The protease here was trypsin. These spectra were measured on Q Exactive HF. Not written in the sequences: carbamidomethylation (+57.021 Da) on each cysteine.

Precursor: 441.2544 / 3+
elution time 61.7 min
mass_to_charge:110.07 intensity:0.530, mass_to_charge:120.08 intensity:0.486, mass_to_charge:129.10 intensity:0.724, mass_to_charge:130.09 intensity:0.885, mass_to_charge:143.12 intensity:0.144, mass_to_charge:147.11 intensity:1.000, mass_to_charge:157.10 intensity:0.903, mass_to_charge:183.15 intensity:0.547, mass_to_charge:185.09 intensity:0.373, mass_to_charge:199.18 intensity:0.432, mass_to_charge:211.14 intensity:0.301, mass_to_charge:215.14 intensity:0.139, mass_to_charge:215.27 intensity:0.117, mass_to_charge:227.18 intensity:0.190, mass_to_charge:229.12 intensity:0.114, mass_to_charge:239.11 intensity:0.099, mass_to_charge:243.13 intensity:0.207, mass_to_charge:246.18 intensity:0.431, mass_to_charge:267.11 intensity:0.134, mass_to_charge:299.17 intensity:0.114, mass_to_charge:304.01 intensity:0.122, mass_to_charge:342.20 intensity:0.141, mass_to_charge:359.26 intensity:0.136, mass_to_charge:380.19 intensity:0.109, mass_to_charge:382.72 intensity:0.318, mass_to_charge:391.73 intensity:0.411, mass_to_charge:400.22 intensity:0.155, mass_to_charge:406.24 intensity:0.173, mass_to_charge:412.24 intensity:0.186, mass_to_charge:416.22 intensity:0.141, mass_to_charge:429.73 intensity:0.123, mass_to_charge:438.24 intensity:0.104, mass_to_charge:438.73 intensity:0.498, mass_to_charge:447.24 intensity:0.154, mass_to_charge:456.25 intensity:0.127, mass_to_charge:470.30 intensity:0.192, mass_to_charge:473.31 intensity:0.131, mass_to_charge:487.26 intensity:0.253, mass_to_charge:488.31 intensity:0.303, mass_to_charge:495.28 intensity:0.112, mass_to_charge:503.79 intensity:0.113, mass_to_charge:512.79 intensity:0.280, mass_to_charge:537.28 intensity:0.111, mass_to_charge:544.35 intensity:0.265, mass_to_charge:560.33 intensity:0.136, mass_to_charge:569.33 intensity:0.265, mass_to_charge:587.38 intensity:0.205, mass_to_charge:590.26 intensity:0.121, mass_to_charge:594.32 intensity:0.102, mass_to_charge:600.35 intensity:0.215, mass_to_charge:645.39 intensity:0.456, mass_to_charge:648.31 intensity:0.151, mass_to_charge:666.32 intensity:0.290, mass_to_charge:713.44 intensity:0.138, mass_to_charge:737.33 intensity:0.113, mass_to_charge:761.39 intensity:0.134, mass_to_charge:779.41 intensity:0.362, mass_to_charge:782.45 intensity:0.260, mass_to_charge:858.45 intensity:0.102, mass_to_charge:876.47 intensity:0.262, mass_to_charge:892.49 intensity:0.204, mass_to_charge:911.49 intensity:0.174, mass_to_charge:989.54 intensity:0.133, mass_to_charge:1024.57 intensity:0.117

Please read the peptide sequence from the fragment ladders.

With a charge of 3+, the precursor at m/z 441.2544 amounts to 1320.741 Da as a neutral molecule.

y ions, from the C-terminus, starting at water plus a proton (19.018):
y1 147.11: +128.09 = K
y2 246.18: +99.07 = V
y3 359.26: +113.08 = L/I
y4 473.31: +114.05 = N
y5 544.35: +71.04 = A
y6 645.39: +101.04 = T
y7 782.45: +137.06 = H
y8 911.49: +129.04 = E
y9 1024.57: +113.08 = L/I
From the last y ion up to MH+: 297.18 = an open gap

The steps fix <gap 297.18>LEHTANLVK, where a mass stands for residues that they leave open. Read L as L or I.

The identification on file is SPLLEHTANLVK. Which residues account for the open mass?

297.18 Da is SPL, whose residues add up to 297.169.
The whole peptide comes to 1320.740 Da, against 1320.741 measured.

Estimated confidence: very strong, 99%
Peaks accounted for: 147.11 = y1; 157.10 = a2; 130.09 = y1-NH3; 129.10 = y1-H2O; 183.15 = internal PL-CO; 110.07 = immonium H; 645.39 = y6; 199.18 = internal LL-CO; 246.18 = y2; 391.73 = y7++; 185.09 = b2; 382.72 = y7-H2O++; 211.14 = internal PL; 512.79 = y9++; 544.35 = y5; 569.33 = y10++; 782.45 = y7; 243.13 = internal LE; 227.18 = internal LL; 412.24 = y11+++; 911.49 = y8; 400.22 = internal TANL; 447.24 = y8-H2O++; 416.22 = b8-H2O++; 215.14 = internal LE-CO; 359.26 = y3; 560.33 = y10-H2O++; 267.11 = internal EH; 473.31 = y4; 456.25 = y8++; 1024.57 = y9; 299.17 = internal ANL; 503.79 = y9-H2O++; 380.19 = internal LEH; 239.11 = internal HT
Probably co-isolated: M[Oxidation]NKAEFVELVK/3 at m/z 441.90, with 488.31 = y4; 587.38 = y5; 590.26 = b5; 737.33 = b6